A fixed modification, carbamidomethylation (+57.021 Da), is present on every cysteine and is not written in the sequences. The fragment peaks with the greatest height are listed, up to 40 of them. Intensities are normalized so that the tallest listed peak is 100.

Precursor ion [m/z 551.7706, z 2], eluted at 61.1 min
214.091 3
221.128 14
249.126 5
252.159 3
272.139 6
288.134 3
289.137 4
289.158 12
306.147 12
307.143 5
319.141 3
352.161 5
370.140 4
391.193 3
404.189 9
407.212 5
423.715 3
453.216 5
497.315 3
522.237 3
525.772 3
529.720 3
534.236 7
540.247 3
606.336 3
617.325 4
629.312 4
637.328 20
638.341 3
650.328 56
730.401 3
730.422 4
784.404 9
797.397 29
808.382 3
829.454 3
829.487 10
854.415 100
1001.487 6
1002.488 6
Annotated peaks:
y2 289.158
y3 404.189
y5 650.328
y6 797.397
y7 854.415
y8 1001.487
b2 249.126
b3 306.147
b4 453.216
y2-NH3 272.139
y4-NH3 534.236
b3-H2O 288.134
a2 221.128
y8 iso1 1002.488
Call: TFGFVFDNR - very high, 99%
Modifications: none | Calculated mass: 1101.5243 Da | Mass error: +2.1 ppm | Share of listed intensity explained: 69% | Precursor neutral mass: 1101.527 Da | Residues the ladder does not order: V5-F6, N8-R9

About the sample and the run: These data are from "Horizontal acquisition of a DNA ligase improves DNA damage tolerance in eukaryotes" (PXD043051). Material from Adineta vaga was analysed. The sample: material: whole animal soluble protein extract. Peptides were produced with trypsin as the protease. Instrument = timsTOF Pro.